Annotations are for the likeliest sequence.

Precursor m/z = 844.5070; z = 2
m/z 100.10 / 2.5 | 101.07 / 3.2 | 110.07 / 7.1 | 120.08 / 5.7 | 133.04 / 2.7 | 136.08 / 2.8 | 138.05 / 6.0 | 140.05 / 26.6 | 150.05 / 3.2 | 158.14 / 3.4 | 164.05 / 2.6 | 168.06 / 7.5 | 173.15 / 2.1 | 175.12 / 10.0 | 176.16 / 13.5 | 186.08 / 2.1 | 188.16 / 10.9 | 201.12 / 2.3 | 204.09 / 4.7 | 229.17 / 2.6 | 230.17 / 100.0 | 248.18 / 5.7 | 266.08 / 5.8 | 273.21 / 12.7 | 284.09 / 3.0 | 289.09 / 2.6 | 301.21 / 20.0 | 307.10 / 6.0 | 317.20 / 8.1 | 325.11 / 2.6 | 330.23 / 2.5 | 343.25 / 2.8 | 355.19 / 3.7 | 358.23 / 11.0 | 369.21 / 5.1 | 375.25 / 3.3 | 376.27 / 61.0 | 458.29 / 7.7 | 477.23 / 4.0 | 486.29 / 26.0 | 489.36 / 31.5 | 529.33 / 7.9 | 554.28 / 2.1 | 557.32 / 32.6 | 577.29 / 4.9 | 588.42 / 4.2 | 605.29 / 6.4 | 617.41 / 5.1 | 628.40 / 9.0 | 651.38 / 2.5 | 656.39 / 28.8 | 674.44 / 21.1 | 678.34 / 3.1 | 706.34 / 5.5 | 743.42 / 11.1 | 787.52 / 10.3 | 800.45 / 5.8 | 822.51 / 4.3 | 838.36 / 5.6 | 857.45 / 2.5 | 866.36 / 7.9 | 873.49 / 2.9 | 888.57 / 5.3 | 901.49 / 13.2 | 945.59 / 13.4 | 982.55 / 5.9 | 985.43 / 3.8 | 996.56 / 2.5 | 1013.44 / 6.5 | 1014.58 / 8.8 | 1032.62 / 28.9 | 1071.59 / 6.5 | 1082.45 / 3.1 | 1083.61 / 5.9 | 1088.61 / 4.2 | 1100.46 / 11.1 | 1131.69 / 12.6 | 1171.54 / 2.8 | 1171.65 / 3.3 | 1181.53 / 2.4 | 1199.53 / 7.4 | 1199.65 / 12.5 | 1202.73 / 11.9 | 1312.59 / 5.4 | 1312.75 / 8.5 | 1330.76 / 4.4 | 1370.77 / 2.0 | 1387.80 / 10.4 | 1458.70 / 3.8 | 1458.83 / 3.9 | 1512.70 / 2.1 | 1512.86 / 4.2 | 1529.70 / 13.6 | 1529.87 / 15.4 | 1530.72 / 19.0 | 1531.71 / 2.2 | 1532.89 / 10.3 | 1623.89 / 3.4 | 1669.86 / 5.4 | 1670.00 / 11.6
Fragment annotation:
376.27,y1 +K[TMT6plex]
489.36,y2 +L
617.41,y3 +Q
674.44,y4 +G
787.52,y5 +L
888.57,y6 +T
945.59,y7 +G
1032.62,y8 +S
1131.69,y9 +V
1202.73,y10 +A
1387.80,y12 +GQ
301.21,b1 +[TMT6plex]-A
358.23,b2 +G
486.29,b3 +Q
557.32,b4 +A
656.39,b5 +V
743.42,b6 +S
800.45,b7 +G
901.49,b8 +T
1014.58,b9 +L
1071.59,b10 +G
1199.65,b11 +Q
1370.77,y12-17
996.56,b9-18
273.21,a1
330.23,a2
458.29,a3
529.33,a4
628.40,a5
873.49,a8
1171.65,a11
101.07,Imm-Q
230.17,cleaved tag
Candidate peptides:
1. [TMT6plex]-AGQAVSGTLGQLK[TMT6plex] (confidence 0.99)
Chemical formula: C68[13C]8H132N18[15N]2O22; Mass error: -2.3 ppm; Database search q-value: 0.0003; Protein's organism: Nematostella vectensis; Order not fixed by the main ion series: none

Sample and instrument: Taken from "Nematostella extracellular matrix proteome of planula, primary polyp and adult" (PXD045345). Source species: Nematostella vectensis. Sample details: material: decellularized mesoglea (extracellular matrix). The protease here was trypsin. Data acquired on Q Exactive.